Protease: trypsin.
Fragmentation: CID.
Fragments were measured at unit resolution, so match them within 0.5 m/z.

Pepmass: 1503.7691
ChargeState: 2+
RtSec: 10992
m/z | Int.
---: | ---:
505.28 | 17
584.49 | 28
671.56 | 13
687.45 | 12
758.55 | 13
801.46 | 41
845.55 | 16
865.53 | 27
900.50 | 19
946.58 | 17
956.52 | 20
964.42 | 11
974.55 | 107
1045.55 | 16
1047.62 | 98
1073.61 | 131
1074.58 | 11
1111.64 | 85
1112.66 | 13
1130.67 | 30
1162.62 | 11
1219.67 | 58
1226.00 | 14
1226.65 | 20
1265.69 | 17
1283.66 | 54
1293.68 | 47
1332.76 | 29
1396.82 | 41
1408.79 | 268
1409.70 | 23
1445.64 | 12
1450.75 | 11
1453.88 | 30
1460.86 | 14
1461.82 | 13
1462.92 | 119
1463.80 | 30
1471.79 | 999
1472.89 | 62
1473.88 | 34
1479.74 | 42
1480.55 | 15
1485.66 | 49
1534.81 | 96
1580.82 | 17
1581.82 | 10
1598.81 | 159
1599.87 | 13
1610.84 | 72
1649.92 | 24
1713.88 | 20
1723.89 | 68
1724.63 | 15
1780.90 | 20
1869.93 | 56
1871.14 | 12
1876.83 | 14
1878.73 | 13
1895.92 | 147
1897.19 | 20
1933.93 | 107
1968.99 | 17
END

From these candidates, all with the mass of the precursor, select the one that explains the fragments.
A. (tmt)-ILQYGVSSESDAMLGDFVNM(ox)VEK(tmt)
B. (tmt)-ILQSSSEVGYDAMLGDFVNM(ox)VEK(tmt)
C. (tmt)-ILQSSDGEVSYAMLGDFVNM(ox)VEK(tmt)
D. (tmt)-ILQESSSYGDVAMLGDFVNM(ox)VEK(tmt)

B.

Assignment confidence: very strong
What each peak is: 505.28 = y2 | 865.53 = y5 | 1111.64 = y7 | 1226.65 = y8 | 1283.66 = y9 | 1396.82 = y10 | 1598.81 = y12 | 1713.88 = y13 | 1933.93 = y15 | 1332.76 = y22(2+) | 584.49 = b3 | 845.55 = b6 | 974.55 = b7 | 1073.61 = b8 | 1130.67 = b9 | 1293.68 = b10 | 1408.79 = b11 | 1479.74 = b12 | 1610.84 = b13 | 1723.89 = b14 | 1780.90 = b15 | 1895.92 = b16 | 1580.82 = y12-18 | 956.52 = b7-18 | 1074.58 = b8 M+1 | 1409.70 = b11 M+1 | 1480.55 = b12 M+1 | 1599.87 = y12 M+1